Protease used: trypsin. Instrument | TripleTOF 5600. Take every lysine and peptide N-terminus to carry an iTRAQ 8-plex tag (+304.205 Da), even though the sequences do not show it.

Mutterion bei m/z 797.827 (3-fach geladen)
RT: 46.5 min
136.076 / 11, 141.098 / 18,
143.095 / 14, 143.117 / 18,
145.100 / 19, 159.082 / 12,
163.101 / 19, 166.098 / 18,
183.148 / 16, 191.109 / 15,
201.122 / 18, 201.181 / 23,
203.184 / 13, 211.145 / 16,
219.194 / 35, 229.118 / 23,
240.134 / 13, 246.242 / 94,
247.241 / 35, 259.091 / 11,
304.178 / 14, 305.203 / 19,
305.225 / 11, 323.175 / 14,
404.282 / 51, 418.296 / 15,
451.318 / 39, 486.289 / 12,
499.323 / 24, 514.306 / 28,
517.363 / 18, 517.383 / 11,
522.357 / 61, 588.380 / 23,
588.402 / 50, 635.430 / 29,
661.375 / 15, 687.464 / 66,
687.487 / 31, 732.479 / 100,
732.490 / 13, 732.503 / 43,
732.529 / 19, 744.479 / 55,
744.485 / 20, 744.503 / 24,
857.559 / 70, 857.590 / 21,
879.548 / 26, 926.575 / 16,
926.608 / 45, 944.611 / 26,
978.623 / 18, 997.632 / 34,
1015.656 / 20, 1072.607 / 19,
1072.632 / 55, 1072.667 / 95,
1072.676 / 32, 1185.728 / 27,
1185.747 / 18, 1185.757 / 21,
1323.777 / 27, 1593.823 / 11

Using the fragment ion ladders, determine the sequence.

A neutral mass of 2390.459 Da follows from the precursor at m/z 797.827 with charge 3+.

y series, read from the C-terminus, beginning at water plus a proton (19.018):
y1 451.318: +432.300 = K(+304.21)
y2 522.357: +71.039 = A
y3 635.430: +113.073 = L/I
y4 732.490: +97.060 = P
y5 879.548: +147.058 = F
y6 978.623: +99.075 = V
From the final y ion to the full peptide (MH+): 1412.84 = a gap, left open

Here is the b series, read from the N-terminus and starting from a proton (1.007):
b1 404.282: +403.275 = V with the terminal +304.21
b2 517.363: +113.081 = L/I
b3 588.402: +71.039 = A
b4 687.464: +99.062 = V
b5 744.485: +57.021 = G
b7 944.611: +200.126 = a gap, perhaps L/I + S, or T + V
b8 1015.656: +71.045 = A
b9 1072.667: +57.011 = G
b10 1185.747: +113.080 = L/I

Given the precursor mass, the b ion at 1185.747 and the y ion at 978.623 break bonds that are 228.10 apart: a gap, perhaps D + L/I, or E + V, or M + P, or N + N

So far the sequence reads VLAVG[gap 200.126]AGL[gap 228.10]VFPLAK, with masses in place of the unread parts. Leu and Ile weigh the same, so both are written L.

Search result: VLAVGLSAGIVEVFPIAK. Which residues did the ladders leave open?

Gap 200.126 -> LS (200.116)
Gap 228.10 -> VE (228.111)
Whole peptide: calculated 2390.476 Da, measured 2390.459.

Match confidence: 99%
Peak annotations: b1 = 404.282 | y1 = 451.318 | b2 = 517.363 | y2 = 522.357 | b3 = 588.402 | y3 = 635.430 | b4 = 687.464 | y4 = 732.490 | b5 = 744.485 | b6 = 857.590 | y5 = 879.548 | b7-H2O = 926.608 | b7 = 944.611 | y6 = 978.623 | b8-H2O = 997.632 | b8 = 1015.656 | b9 = 1072.667 | b10 = 1185.747